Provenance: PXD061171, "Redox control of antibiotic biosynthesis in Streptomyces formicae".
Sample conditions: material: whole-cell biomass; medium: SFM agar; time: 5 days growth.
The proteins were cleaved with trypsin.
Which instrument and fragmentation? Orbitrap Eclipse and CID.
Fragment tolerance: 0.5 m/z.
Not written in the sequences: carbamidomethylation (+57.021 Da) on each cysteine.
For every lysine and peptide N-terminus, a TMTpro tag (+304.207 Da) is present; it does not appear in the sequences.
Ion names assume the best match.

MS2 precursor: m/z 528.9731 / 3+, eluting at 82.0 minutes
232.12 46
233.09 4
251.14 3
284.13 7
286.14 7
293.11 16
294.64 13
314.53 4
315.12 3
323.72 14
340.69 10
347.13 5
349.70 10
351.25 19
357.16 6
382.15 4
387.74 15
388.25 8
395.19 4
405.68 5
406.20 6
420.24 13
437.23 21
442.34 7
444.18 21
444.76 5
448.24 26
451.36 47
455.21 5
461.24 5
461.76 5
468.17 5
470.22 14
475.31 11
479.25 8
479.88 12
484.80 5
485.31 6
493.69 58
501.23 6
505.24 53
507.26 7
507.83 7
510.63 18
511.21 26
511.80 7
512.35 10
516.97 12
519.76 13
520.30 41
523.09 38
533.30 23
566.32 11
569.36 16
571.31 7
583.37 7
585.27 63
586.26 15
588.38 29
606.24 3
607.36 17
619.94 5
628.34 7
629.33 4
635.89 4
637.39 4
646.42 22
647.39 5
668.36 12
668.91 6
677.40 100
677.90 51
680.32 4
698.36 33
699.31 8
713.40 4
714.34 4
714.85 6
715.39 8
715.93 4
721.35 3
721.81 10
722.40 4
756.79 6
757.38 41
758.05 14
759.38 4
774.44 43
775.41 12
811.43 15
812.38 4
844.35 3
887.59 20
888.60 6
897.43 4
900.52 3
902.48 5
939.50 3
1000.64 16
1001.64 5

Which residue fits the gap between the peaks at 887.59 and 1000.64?
Observed 113.05, residue mass 113.08, matched to leucine or isoleucine (L/I).

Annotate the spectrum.
232.12 -> y2 +GR | 347.13 -> y3 +D | 448.24 -> y4 +T | 585.27 -> y5 +H | 293.11 -> y5 2+ | 698.36 -> y6 +L | 349.70 -> y6 2+ | 811.43 -> y7 +I | 406.20 -> y7 2+ | 939.50 -> y8 +Q | 470.22 -> y8 2+ | 583.37 -> y10 2+ +IL | 420.24 -> b1 +D | 533.30 -> b2 +I | 646.42 -> b3 +L | 774.44 -> b4 +Q | 887.59 -> b5 +I | 444.18 -> b5 2+ | 1000.64 -> b6 +L | 569.36 -> b7 2+ +H | 619.94 -> b8 2+ +T | 677.40 -> b9 2+ +D | 340.69 -> y6-H2O 2+ | 668.36 -> b9-H2O 2+ | 505.24 -> a2 | 523.09 -> p-H2O 3+ | 586.26 -> y5 13C | 647.39 -> b3 13C | 699.31 -> y6 13C | 775.41 -> b4 13C | 812.38 -> y7 13C | 888.60 -> b5 13C | 1001.64 -> b6 13C

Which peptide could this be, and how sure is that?
DILQILHTDGR
Conf.: 99%

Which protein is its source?
Leucine-responsive regulatory protein, regulator for leucine (Or lrp) regulon and high-affinity branched-chain amino acid transport system (KY5_4119c, A0A291QCB7), residues 26 to 36.

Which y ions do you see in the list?
y2, y3, y4, y5, y6, y7, y8 and y10.

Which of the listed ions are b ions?
b1, b2, b3, b4, b5, b6, b7, b8 and b9.

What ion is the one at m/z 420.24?
You are looking at b1 at m/z 420.24, which corresponds to the first residue (D), charge 1+.